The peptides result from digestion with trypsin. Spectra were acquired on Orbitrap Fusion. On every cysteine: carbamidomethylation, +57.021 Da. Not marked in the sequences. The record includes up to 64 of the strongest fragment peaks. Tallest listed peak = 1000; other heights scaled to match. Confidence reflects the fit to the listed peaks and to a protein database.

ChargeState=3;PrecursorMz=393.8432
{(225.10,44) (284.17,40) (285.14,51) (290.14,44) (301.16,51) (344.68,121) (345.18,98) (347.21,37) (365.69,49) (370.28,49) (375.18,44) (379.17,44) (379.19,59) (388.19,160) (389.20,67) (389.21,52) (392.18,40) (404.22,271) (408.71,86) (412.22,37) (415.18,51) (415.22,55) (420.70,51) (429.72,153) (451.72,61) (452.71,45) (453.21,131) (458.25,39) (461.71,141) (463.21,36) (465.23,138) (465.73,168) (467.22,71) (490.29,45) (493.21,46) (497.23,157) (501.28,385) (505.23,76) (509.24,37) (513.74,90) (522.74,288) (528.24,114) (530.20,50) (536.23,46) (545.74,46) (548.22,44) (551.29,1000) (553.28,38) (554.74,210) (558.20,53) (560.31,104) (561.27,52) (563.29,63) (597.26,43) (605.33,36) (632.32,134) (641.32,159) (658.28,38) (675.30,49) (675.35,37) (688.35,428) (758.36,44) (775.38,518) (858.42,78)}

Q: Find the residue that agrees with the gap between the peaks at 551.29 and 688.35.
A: The step is 137.06; histidine (H) has residue mass 137.06 and matches it.

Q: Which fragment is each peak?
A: y3 +TAR 347.21, y4 +G 404.22, y5 +F 551.29, y6 +H 688.35, y6(2+) 344.68, y7 +S 775.38, y7(2+) 388.19, y8(2+) +M(ox) 461.71, y9(2+) +A 497.23, y10(2+) +D 554.74, y7-NH3 758.36, y7-H2O(2+) 379.19, y8-CH4SO 858.42, y8-CH4SO(2+) 429.72, y8-H2O(2+) 452.71, y9-CH4SO(2+) 465.23, y10-CH4SO(2+) 522.74, y10-H2O(2+) 545.74, int(SH) 225.10

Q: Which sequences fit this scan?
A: ADAM(ox)SHFGTAR
Estimated probability: 0.99
Not ruled out: nothing close

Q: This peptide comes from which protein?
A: Phenylalanine--tRNA ligase beta subunit (pheT, A0AAC9D3I0, Flavobacterium anhuiense), residues 175 to 185.

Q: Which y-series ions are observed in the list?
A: y3, y4, y5, y6, y7, y8, y9 and y10.